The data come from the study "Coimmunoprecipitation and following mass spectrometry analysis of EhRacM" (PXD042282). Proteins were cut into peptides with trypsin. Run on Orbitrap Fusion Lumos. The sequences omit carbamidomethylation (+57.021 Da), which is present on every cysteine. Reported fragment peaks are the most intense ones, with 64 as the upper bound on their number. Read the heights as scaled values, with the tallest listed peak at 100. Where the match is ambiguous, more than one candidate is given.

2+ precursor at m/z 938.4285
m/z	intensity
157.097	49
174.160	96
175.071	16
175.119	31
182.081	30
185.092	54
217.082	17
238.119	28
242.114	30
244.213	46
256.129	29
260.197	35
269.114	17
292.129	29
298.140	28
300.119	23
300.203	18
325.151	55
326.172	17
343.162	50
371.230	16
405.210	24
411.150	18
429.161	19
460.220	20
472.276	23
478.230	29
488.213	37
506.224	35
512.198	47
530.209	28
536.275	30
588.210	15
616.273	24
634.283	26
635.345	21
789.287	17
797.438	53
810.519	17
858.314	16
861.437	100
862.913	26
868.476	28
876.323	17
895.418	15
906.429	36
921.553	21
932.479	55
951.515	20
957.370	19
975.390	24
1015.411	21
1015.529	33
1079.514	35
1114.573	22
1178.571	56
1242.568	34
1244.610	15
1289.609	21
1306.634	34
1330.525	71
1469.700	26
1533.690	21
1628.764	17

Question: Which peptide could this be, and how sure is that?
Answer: {"SPGTYQYM(+15.99)APEVM(+15.99)ELK": "firm, 99%"}

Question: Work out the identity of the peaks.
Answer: {"260.197": "y2", "536.275": "y4", "635.345": "y5", "861.437": "y7", "932.479": "y8", "1079.514": "y9", "1242.568": "y10", "1533.690": "y12", "185.092": "b2", "242.114": "b3", "343.162": "b4", "506.224": "b5", "634.283": "b6", "1015.411": "b9", "371.230": "y3-H2O", "472.276": "y4-CH4SO", "797.438": "y7-CH4SO", "868.476": "y8-CH4SO", "1178.571": "y10-CH4SO", "1306.634": "y11-CH4SO", "1469.700": "y12-CH4SO", "325.151": "b4-H2O", "488.213": "b5-H2O", "616.273": "b6-H2O", "157.097": "a2", "478.230": "a5", "906.429": "p-CH4SO 2+", "238.119": "internal PGT-H2O", "256.129": "internal PGT", "298.140": "internal APE", "326.172": "internal PEV"}